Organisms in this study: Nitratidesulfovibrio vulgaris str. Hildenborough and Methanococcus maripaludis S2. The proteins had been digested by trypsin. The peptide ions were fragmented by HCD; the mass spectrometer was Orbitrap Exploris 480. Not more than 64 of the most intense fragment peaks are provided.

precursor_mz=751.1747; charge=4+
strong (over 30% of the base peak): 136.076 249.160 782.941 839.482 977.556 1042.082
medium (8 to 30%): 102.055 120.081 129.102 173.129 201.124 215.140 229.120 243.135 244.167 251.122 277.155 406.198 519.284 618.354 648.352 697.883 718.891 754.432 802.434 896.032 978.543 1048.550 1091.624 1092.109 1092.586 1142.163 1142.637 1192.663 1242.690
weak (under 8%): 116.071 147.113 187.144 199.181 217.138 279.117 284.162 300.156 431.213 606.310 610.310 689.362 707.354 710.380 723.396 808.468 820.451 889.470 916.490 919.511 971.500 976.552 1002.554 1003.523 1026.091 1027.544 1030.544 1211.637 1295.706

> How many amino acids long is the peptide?
25 residues long.

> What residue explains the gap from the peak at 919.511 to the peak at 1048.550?
Delta = 129.039; match: glutamate (E) (residue mass 129.043).

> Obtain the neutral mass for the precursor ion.
Mass (neutral) 3000.670 Da, computed as (m/z − 1.00728) × 4.

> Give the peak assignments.
immonium E = 102.055 | immonium F = 120.081 | y1-H2O = 129.102 | immonium Y = 136.076 | y1 = 147.113 | internal-VT-CO = 173.129 | internal-VT = 201.124 | internal-IE-CO = 215.140 | internal-VE = 229.120 | internal-IE = 243.135 | a2 = 249.160 | b2 = 277.155 | b3 = 406.198 | internal-TTVE = 431.213 | b4 = 519.284 | b5 = 618.354 | y10^2 = 648.352 | y11-NH3^2 = 689.362 | y11^2 = 697.883 | y12^2 = 754.432 | y13^2 = 782.941 | b7-H2O = 802.434 | y6 = 808.468 | b7 = 820.451 | y14^2 = 839.482 | y15^2 = 896.032 | b8 = 919.511 | y16^2 = 977.556 | b9-H2O = 1030.544 | y17^2 = 1042.082 | b9 = 1048.550 | y18^2 = 1091.624 | y20^2 = 1192.663 | b10 = 1211.637 | y10 = 1295.706

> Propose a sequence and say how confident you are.
YIELVTTVEYLIGLVTEEKKETFRK (very strong)

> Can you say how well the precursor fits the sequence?
That is an error of +9.1 ppm, since the calculated m/z is 751.1679.

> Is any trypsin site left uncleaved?
The count is 3, after K19, K20 and R24.